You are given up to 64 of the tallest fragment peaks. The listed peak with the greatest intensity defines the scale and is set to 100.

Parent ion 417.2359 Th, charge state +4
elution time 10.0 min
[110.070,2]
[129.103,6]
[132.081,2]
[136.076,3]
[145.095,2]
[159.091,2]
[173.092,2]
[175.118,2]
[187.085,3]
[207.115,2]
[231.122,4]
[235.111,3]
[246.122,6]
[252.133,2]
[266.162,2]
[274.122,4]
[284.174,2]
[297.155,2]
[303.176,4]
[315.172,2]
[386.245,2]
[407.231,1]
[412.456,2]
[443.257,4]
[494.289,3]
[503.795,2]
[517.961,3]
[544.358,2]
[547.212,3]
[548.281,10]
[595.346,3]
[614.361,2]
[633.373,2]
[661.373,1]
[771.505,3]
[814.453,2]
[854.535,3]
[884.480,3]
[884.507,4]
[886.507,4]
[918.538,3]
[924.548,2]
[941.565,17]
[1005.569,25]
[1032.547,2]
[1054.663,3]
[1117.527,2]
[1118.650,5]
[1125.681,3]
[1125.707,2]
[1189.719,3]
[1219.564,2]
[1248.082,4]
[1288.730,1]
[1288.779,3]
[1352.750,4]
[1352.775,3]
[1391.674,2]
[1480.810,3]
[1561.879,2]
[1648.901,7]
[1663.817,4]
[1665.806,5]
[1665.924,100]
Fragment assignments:
y1+: 175.12
y3+: 303.18
y5+: 544.36
y7+: 771.51
y7++: 386.25
y8+: 918.54
y9+: 1005.57
y10+: 1118.65
y11++: 595.35
y12+: 1352.75
y13+++: 494.29
y14+++: 517.96
b5+: 548.28
b6+: 661.37
y8-CH4SO+: 854.54
y9-CH4SO+: 941.57
y11-CH4SO+: 1125.68
b3-NH3+: 297.16
a6+: 633.37
precursor+: 1665.92
immonium Y: 136.08
Candidate sequences:
1. NAKYAISM[+15.9949]ARKIGAR, probability 99%
Elemental formula: C71H124N24O20S | Explained intensity: 62% | From protein: Plastin-2 (LCP1, P13796) | Observed mass: 1664.914 Da | Stretches of unproven order: A9-R10, K11-I12, G13-A14

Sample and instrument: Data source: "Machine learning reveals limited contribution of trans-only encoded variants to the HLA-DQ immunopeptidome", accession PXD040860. Derived from Homo sapiens. No digest: the peptides were measured without adding a protease. Source instrument: TripleTOF 5600.